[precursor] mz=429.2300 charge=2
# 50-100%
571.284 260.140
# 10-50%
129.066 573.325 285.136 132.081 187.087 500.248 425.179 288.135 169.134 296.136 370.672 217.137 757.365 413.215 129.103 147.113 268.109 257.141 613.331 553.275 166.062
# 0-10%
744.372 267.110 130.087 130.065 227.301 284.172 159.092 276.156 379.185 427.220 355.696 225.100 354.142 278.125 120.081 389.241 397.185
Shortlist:
* FHPSLEK: 0.98
Modifications: none; Calculated monoisotopic mass: 856.4443 Da; Backbone bonds with an ion: 5 of 6; Precursor neutral mass: 856.445 Da
Ions assigned:
- y1, 147.113
- y2, 276.156
- y3, 389.241
- y5, 573.325
- y6^2+, 355.696
- b2, 285.136
- y1-H2O, 129.103
- y1-NH3, 130.087
- a2, 257.141
- Imm-F, 120.081

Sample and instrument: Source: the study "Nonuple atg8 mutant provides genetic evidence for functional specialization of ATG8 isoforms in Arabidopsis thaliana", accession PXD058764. Taxonomy: Arabidopsis thaliana. Protease for the digest: trypsin. How were the spectra acquired? On Orbitrap Exploris 480, using HCD.